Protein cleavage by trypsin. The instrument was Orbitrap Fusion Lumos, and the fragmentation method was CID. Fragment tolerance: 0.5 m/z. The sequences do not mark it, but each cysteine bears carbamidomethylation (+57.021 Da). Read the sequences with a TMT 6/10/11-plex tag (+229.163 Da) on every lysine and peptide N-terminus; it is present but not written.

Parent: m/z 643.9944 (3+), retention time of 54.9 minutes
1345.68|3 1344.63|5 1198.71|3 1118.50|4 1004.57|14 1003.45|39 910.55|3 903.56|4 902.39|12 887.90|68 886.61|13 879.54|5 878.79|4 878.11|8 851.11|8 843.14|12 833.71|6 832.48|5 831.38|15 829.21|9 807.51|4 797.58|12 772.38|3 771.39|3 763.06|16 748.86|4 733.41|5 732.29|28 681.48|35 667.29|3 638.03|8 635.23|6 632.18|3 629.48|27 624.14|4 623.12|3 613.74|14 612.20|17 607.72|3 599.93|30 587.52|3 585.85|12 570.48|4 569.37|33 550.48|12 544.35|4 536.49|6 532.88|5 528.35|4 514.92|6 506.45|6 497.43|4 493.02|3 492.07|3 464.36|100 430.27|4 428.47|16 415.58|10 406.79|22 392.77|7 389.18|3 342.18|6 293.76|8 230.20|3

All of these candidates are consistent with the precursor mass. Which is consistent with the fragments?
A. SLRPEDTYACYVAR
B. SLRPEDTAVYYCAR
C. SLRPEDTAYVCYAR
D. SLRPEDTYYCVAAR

SLRPEDTAVYYCAR, candidate B. b and y ions matched to peaks: 15 for A, 22 for B, 19 for C and 14 for D.

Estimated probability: 99%
Fragment annotation:
293.76	b3(2+)
342.18	b4(2+)
389.18	y3-NH3
406.79	b5(2+)
430.27	b2
464.36	b6(2+)
514.92	b7(2+)
550.48	b8(2+)
569.37	y4 or b3-NH3
599.93	b9(2+)
638.03	parent-H2O(3+)
681.48	b10(2+)
732.29	y5
733.41	y5+i
763.06	b11(2+)
807.51	y13(2+)
831.38	y6
832.48	y6+i
843.14	b12(2+)
902.39	y7
903.56	y7+i
910.55	b6-NH3
1003.45	y8
1004.57	y8+i
1118.50	y9
1198.71	b9
1344.63	y11
1345.68	y11+i